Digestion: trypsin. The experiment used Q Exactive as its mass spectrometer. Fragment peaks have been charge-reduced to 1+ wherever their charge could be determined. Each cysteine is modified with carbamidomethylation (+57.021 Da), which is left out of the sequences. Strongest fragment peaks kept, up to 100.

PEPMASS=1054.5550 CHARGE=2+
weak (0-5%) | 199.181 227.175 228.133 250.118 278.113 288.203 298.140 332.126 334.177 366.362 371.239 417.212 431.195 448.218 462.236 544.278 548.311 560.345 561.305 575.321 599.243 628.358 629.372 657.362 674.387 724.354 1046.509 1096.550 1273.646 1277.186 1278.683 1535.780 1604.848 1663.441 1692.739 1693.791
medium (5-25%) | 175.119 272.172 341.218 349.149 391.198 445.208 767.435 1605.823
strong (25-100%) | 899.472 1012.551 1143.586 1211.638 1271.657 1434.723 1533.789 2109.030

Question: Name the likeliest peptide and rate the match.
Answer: LLNYAVYQMLPSSWAVPR
Match confidence: 0.99

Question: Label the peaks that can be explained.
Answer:
m/z 899.472: y8
m/z 1434.723: y12
m/z 1143.586: y10
m/z 1012.551: y9
m/z 1271.657: y11
m/z 1533.789: y13
m/z 272.172: y2
m/z 349.149: int. NYA
m/z 341.218: b3
m/z 175.119: y1
m/z 391.198: int. LNY
m/z 462.236: int. LNYA
m/z 227.175: b2
m/z 1096.550: b9
m/z 371.239: y3
m/z 657.362: b6-NH3
m/z 575.321: b5
m/z 250.118: int. NY-CO
m/z 674.387: b6
m/z 278.113: int. NY
m/z 448.218: int. NYAV
m/z 199.181: a2
m/z 228.133: int. LN
m/z 628.358: y5
m/z 334.177: int. YAV

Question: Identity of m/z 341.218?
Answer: The ion observed at m/z 341.218 is b3. It represents the first 3 residues (LLN), charge 1+.

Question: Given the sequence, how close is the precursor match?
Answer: Against the calculated m/z of 1054.5535, the error is +1.4 ppm.